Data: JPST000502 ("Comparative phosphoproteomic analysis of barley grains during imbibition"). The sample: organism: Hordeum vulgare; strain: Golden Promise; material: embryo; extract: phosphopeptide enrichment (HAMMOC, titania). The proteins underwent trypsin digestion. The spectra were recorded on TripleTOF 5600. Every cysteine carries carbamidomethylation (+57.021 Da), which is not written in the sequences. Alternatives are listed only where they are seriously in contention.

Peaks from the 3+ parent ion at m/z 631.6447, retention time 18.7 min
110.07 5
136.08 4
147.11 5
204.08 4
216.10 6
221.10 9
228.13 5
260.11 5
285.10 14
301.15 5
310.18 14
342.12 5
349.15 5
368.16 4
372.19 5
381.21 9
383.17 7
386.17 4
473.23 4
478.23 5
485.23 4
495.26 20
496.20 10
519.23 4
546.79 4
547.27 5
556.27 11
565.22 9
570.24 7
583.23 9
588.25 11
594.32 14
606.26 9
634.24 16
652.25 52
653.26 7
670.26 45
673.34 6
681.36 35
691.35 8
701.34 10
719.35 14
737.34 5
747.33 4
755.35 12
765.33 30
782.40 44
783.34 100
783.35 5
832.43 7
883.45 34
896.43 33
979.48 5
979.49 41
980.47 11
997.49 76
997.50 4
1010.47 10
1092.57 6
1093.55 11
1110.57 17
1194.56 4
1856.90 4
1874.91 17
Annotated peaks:
m/z 147.11: y1 +K
m/z 310.18: y2 +Y
m/z 381.21: y3 +A
m/z 495.26: y4 +N
m/z 594.32: y5 +V
m/z 681.36: y6 +S
m/z 782.40: y7 +T
m/z 883.45: y8 +T
m/z 997.50: y9 +N
m/z 1110.57: y10 +I
m/z 285.10: b2 +HM(ox)
m/z 342.12: b3 +G
m/z 496.20: b5 +PG
m/z 583.23: b6 +S
m/z 670.26: b7 +S
m/z 783.35: b8 +I
m/z 896.43: b9 +I
m/z 1010.47: b10 +N
m/z 556.27: b11++ +T
m/z 478.23: y4-NH3
m/z 979.49: y9-H2O
m/z 980.47: y9-NH3
m/z 1092.57: y10-H2O
m/z 1093.55: y10-NH3
m/z 546.79: y10-H2O++
m/z 221.10: b2-CH4SO
m/z 519.23: b6-CH4SO
m/z 565.22: b6-H2O
m/z 606.26: b7-CH4SO
m/z 652.25: b7-H2O
m/z 719.35: b8-CH4SO
m/z 765.33: b8-H2O
m/z 383.17: b8-H2O++
m/z 832.43: b9-CH4SO
m/z 1194.56: b12-H2O
m/z 755.35: a8
m/z 216.10: internal-NT
m/z 228.13: internal-IN
m/z 301.15: internal-SVN
m/z 349.15: internal-NAY
m/z 372.19: internal-SVNA
m/z 110.07: immonium H
m/z 136.08: immonium Y
Peptide call: HM(ox)GPGSSIINTTSVNAYK 99%
Formula: C80H129N23O28S
Calculated monoisotopic mass: 1891.9098 Da
Explained intensity: 67%
Backbone bonds with an ion: 15 of 17
Measured neutral mass: 1891.912 Da
Stretches of unproven order: H1-M2, P4-G5